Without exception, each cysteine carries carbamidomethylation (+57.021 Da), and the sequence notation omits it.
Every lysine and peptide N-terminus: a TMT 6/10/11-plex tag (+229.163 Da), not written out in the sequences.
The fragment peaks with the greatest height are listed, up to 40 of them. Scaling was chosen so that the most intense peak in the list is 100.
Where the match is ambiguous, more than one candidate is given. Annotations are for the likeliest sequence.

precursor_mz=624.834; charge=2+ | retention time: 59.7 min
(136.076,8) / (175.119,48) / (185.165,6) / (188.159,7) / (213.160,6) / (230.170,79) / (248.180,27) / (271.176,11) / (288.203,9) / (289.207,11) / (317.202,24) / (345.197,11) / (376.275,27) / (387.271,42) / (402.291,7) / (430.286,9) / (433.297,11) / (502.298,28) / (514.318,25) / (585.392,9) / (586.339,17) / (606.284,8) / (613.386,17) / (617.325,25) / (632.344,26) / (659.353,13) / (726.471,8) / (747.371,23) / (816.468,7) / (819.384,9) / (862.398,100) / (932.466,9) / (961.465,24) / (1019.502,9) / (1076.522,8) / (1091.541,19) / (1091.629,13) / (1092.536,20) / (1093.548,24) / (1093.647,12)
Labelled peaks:
175.119: y1
288.203: y2
387.271: y3
502.298: y4
617.325: y5
819.384: y7
932.466: y8
317.202: b1
430.286: b2
632.344: b4
747.371: b5
862.398: b6
961.465: b7
271.176: y2-NH3
289.207: a1
402.291: a2
185.165: int VL-CO
213.160: int VL
230.170: intact tag
Possible peptides: {"SLSDDDVLR": 0.99}
Elemental formula: C49[13C]4H90N13[15N]O20
Explained intensity: 62%
Bond coverage: 7 of 8
Source protein: Gastric inhibitory polypeptide (Gip, P48756)
Protein's organism: Mus musculus
Observed mass: 1247.653 Da

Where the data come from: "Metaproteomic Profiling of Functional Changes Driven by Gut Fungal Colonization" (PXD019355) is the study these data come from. Material from Mus musculus was analysed. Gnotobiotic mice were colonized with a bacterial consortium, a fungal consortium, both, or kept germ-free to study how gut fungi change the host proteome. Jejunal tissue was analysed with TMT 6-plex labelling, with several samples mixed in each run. Experimental condition: material: jejunal tissue. The enzyme used for digestion was trypsin. Instrument used: Orbitrap Fusion Lumos. Fragmentation used: HCD.